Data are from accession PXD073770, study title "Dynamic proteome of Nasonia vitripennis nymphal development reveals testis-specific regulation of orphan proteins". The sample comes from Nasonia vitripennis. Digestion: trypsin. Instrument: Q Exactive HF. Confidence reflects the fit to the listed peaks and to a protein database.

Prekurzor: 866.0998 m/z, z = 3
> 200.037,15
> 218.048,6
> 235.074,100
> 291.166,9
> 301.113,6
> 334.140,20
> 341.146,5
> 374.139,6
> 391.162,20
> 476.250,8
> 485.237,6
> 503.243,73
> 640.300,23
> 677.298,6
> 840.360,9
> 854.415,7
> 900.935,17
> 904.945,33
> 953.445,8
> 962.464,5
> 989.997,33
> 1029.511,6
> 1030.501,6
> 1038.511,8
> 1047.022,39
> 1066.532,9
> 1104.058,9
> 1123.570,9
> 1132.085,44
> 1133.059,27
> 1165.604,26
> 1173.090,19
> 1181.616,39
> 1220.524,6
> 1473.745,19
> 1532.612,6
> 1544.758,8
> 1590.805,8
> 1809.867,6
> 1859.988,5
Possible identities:
* SM(+15.99)VGINGITYAGNHGLEILHPDGSK (near certain)
Mods: oxidation on M2
Precursor mass error: +0.9 ppm
Cleavages seen: 13 of 24
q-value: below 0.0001
Precursor neutral mass: 2595.278 Da
Fragment matches: 235.074 [b2], 291.166 [y3], 334.140 [b3], 391.162 [b4], 485.237 [y5-H2O], 503.243 [y5], 640.300 [y6], 854.415 [y16^2+], 904.945 [y17^2+], 989.997 [y19^2+], 1038.511 [b20-H2O^2+], 1047.022 [y20^2+], 1123.570 [y22-NH3^2+], 1132.085 [y22^2+], 1165.604 [y11], 1173.090 [y23-NH3^2+], 1181.616 [y23^2+], 1473.745 [y14], 1544.758 [y15]